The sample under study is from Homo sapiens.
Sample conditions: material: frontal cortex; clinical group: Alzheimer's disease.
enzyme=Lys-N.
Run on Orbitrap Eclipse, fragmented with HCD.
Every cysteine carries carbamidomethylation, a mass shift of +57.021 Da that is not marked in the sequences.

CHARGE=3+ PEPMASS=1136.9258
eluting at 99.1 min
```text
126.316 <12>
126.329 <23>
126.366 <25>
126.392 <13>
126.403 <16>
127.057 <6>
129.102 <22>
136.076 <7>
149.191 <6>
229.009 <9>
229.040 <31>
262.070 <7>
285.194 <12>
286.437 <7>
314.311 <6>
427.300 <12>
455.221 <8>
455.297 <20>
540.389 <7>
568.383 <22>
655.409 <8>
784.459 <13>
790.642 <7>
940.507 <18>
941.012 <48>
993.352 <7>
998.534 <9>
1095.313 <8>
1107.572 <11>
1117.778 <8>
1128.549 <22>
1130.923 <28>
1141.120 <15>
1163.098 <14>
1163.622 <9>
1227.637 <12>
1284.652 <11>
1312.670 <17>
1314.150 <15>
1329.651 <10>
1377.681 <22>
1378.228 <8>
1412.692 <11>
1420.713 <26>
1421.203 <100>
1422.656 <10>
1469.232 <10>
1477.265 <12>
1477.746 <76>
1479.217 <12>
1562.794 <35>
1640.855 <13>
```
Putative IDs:
#1 KGVGIISEGNETVEDIAARLN[+0.9840]IPMSQVNPREA	moderate, 80%
#2 other	very weak, 20%
Measured neutral mass: 3407.756 Da
Fragment matches: 1128.549: y10, 941.012: y17²⁺, 998.534: y18²⁺ +D, 1163.098: y21²⁺ +TVE, 1227.637: y22²⁺ +E, 1284.652: y23²⁺ +N, 1377.681: y25²⁺ +EG, 1421.203: y26²⁺ +S, 1477.746: y27²⁺ +I, 1562.794: y29²⁺ +GI, 1640.855: y31²⁺ +GV, 285.194: b3 +KGV, 455.297: b5 +GI, 568.383: b6 +I, 655.409: b7 +S, 784.459: b8 +E, 1141.120: b22²⁺, 1469.232: b28²⁺, 455.221: y4-NH3, 1412.692: y26-NH3²⁺, 540.389: a6, 1130.923: parent-H2O³⁺